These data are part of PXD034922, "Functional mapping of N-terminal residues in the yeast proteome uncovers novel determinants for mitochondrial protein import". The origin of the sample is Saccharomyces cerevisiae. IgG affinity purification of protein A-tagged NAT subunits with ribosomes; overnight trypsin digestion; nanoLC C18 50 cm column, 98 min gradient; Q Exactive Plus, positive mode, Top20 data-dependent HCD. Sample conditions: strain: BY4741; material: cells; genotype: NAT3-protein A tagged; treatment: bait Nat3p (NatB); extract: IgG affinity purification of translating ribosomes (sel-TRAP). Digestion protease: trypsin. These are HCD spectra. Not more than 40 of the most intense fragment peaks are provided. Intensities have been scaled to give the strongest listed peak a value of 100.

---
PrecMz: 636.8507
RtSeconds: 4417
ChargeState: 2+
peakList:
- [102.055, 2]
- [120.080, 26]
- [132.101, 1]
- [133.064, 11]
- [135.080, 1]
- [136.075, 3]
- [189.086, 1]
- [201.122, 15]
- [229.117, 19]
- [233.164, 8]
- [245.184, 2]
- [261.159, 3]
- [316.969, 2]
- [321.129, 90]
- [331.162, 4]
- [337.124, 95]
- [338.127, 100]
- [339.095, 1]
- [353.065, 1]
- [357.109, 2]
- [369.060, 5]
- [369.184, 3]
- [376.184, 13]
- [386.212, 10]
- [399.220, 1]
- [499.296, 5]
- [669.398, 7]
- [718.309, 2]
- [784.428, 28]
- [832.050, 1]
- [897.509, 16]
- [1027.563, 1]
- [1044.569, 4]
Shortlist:
* DLFLN[Deamidated]GLLPNR - 99%
PTMs: deamidation on N5 | Formula: C58H93N15O17 | Explained intensity: 30% | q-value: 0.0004 | From protein: Ribosome biogenesis protein MAK21 (MAK21, Q12176) | Position in protein: 329-339
Interpreted peaks:
* 386.212 = y3
* 499.296 = y4
* 669.398 = y6
* 784.428 = y7
* 897.509 = y8
* 1044.569 = y9
* 229.117 = b2
* 376.184 = b3
* 369.184 = y3-17
* 201.122 = a2
* 399.220 = int LN[Deamidated]GL
* 120.080 = imm(F)